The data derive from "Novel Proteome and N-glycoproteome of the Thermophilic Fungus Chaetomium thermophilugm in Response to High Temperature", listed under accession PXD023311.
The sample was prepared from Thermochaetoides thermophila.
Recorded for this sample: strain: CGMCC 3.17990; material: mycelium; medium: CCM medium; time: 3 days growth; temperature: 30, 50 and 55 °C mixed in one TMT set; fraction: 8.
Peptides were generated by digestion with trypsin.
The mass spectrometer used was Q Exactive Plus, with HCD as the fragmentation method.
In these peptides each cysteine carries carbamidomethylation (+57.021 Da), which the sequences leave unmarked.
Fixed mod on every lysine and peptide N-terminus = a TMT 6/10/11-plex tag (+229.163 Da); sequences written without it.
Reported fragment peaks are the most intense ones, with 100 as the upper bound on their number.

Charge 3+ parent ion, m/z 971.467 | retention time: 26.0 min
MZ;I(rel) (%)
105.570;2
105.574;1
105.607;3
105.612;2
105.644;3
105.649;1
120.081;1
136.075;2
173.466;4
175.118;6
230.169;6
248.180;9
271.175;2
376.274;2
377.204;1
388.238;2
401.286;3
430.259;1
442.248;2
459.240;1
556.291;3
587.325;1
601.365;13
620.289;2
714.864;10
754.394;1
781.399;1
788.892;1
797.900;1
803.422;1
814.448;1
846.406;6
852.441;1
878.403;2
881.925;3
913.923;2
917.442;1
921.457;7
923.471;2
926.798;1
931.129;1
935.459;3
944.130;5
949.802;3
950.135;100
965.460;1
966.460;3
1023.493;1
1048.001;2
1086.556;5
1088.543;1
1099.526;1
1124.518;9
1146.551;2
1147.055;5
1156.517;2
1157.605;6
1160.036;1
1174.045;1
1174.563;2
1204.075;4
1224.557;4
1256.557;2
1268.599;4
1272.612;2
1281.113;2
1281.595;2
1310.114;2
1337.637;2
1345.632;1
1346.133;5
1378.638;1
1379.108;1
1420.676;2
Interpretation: M(ox)ENPTYSSTLDRDAPWSDAEILR
Certainty: firm
Other contenders: none in contention
Mods: oxidation on M1
Theoretical neutral mass: 2911.3861 Da
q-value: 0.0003
Organism: Chaetomium thermophilum
Order not fixed by the main ion series: P4-T5, Y6-T9, L10-D11, P15-W16, S17-D18, A19-E20
Peak assignments:
immonium Y 136.075
y(1) 175.118
tag ion 230.169
y(2)-NH3 271.175
b(1) 377.204
y(3) 401.286
b(2)-CH4SO 442.248
b(3)-CH4SO 556.291
y(5) 601.365
b(3) 620.289
y(12)++ 714.864
b(5)-CH4SO 754.394
y(7) 803.422
b(13)++ 878.403
b(14)++ 913.923
p-CH4SO+++ 950.135
p-H2O+++ 965.460
y(18)++ 1048.001
y(9) 1086.556
y(20)++ 1147.055
b(18)++ 1156.517
y(21)++ 1204.075
b(9) 1256.557
y(22)++ 1268.599
y(11) 1272.612
b(11)-CH4SO 1420.676